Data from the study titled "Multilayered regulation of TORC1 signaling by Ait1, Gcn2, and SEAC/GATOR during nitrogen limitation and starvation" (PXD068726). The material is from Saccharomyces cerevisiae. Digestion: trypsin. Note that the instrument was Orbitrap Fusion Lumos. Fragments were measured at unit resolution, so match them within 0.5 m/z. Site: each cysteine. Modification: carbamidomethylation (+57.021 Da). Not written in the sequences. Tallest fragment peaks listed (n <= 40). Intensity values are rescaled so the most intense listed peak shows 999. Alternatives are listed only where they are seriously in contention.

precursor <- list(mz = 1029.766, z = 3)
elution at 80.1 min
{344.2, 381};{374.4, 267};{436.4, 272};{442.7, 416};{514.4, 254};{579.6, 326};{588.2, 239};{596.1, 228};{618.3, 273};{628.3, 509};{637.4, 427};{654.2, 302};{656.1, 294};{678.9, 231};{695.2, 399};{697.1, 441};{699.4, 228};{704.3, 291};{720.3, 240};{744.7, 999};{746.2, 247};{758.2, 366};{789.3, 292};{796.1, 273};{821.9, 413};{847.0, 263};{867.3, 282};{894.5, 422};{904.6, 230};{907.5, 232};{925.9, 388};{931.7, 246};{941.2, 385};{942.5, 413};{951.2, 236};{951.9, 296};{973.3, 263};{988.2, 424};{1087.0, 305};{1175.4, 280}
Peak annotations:
  744.7 y13++ or b13++
  637.4 b11++
  942.5 y8
  695.2 b13-H3PO4++
  579.6 b10++
  704.3 b6
  1175.4 b11-H3PO4
  436.4 b7++
  374.4 y3
  746.2 y6
  588.2 b11-H3PO4++
Proposed peptide: ESVHNHS(+79.97)DGDDVDIPMDDSPVNEEARK (confidence 0.70); alternatively ES(+79.97)VHNHSDGDDVDIPMDDSPVNEEARK (confidence 0.20)
Too few site-determining ions to place the modification firmly.
Species: Saccharomyces cerevisiae